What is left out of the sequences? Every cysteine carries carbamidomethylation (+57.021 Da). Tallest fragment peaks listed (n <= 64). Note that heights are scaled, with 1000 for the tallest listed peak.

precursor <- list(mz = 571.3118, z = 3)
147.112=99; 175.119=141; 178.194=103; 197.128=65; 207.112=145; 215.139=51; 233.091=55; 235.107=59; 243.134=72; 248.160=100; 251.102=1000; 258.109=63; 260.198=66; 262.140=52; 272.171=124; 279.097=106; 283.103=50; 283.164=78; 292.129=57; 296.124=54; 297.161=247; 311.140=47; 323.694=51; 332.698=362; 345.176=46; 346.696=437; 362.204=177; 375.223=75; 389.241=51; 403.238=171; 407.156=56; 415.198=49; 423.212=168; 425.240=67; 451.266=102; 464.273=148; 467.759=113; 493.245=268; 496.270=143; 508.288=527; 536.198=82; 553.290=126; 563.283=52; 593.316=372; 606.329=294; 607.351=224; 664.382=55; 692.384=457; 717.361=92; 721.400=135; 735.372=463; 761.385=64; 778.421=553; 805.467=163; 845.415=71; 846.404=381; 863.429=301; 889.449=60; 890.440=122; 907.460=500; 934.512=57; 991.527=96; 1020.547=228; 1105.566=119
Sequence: GLRHEVLEGNVGYLR (prob. 99%)
Elemental formula: C75H122N24O22; Calculated monoisotopic mass: 1710.9166 Da; Mass error: -1.7 ppm; Explained intensity: 51%; Cleavages seen: 10 of 14; Source protein: Retinol-binding protein 3 (RBP3, P10745); Organism: Homo sapiens; Order not shown by the fragments: G1-H4, Y13-L14
Fragment ions: {"y1": 175.119, "int LE-CO": 215.139, "int LE": 243.134, "b5^2+": 297.161, "b6^2+": 346.696, "b7^2+": 403.238, "int RHE": 423.212, "y3": 451.266, "b4": 464.273, "b8^2+": 467.759, "b9^2+": 496.270, "y4": 508.288, "b10^2+": 553.290, "b5": 593.316, "y5": 607.351, "b6": 692.384, "y6": 721.400, "y7": 778.421, "b7": 805.467, "y8-H2O": 889.449, "y8-NH3": 890.440, "y8": 907.460, "b8": 934.512, "b9": 991.527, "y9": 1020.547, "b10": 1105.566}

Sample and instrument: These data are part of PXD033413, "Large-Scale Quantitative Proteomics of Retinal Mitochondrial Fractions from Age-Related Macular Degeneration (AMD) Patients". This one is from Homo sapiens. Sample details: material: retinal pigment epithelium, organelle-enriched fraction; clinical group: no AMD (Minnesota Grading System stage 1). The digest was prepared with trypsin. Data were collected on Orbitrap Fusion Lumos.